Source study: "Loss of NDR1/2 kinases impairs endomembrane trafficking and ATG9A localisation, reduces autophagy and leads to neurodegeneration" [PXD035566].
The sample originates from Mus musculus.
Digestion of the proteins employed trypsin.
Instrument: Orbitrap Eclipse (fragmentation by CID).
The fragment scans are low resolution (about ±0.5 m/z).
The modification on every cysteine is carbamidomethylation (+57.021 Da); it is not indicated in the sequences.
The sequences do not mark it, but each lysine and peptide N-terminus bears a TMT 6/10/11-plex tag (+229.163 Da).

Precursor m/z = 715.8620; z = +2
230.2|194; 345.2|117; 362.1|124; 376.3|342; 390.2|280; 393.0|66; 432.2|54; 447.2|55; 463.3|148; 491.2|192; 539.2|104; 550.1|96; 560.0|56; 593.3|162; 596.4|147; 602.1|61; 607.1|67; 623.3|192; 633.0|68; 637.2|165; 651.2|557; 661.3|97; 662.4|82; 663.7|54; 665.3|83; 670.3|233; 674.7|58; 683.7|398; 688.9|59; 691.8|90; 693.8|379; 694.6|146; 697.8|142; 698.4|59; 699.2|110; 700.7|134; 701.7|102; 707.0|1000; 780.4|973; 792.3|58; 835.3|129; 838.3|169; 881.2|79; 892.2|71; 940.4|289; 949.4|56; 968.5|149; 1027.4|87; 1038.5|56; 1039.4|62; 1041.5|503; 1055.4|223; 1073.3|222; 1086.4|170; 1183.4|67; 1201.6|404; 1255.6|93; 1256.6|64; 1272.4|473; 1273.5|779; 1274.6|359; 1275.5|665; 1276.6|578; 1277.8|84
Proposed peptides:
1) CTCPSGYK (prob. 99%)
Molecular formula: C55[13C]8H101N13[15N]2O18S2
Calculated mass: 1429.7100 Da
Intensity explained: 41%
Bonds covered: 6 of 7
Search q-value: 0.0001
Protein's organism: Mus musculus
Observed mass: 1429.709 Da
Order not fixed by the main ion series: P4-S5
Fragment matches:
707.0	p-H2O++
780.4	y5
651.2	b3
1041.5	y7
376.3	y1
940.4	y6
390.2	b1
1055.4	b7
623.3	a3
491.2	b2
463.3	a2
596.4	y3
835.3	b5
362.1	a1
539.2	y2
1027.4	a7
665.3	y4-H2O
892.2	b6